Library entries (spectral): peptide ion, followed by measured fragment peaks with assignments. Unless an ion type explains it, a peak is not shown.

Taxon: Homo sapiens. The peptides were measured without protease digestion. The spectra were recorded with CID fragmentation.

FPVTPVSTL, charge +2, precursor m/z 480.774
(233.150,0.27) = y2,(445.244,0.45) = b4,(516.305,0.34) = y5,(641.367,0.58) = b6,(728.399,0.28) = b7,
(829.444,1.00) = b8
Est. probability: 99%

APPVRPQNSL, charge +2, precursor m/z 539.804
(169.097,0.07) = b2,(365.218,0.04) = b4,(421.733,0.08) = b8-H2O^2,(446.753,0.03) = y8-H2O^2,(455.759,0.23) = y8^2,
(465.248,0.07) = b9-H2O^2,(474.256,0.13) = b9^2,(504.285,0.40) = y9^2,(521.323,0.12) = b5,(558.288,0.13) = y5,
(714.389,0.08) = y6,(746.431,0.04) = b7,(813.457,0.04) = y7,(892.500,0.03) = y8-H2O,(910.511,1.00) = y8
Est. probability: 99%

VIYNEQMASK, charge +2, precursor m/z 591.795
(185.165,0.07) = a2,(213.159,0.12) = b2,(234.145,0.05) = y2,(436.221,0.09) = y4,(485.719,0.20) = y8^2,
(542.258,0.05) = y9^2,(693.329,0.08) = y6,(807.366,0.18) = y7,(932.421,0.07) = b8-NH3,(949.448,0.07) = b8,
(970.429,1.00) = y8
Est. probability: 99%

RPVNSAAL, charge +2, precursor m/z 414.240
(132.102,0.16) = y1,(197.128,0.02) = internal PV,(203.139,0.22) = y2,(254.161,0.02) = b2,(304.170,0.03) = b6-H2O^2,
(313.175,0.12) = b6^2,(339.688,0.04) = b7-H2O^2,(340.179,0.06) = b7-NH3^2,(348.693,0.73) = b7^2,(353.229,0.03) = b3,
(467.273,0.02) = b4,(554.306,0.02) = b5,(625.342,0.56) = b6,(696.380,1.00) = b7
Est. probability: 90%
Other contenders: PRAAASAAL, probability 10%

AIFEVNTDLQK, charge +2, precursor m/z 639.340
(277.119,0.12) = internal FE,(461.238,0.15) = b4,(503.282,0.23) = y4,(538.276,0.15) = y9-H2O^2,(547.280,1.00) = y9^2,
(560.307,0.30) = b5,(604.334,0.17) = y5,(701.346,0.14) = y6-NH3,(718.373,0.69) = y6,(775.400,0.18) = b7,
(799.431,0.15) = y7-H2O,(817.443,0.36) = y7,(946.488,0.30) = y8,(1093.551,0.33) = y9,(1131.571,0.22) = b10
Est. probability: 99%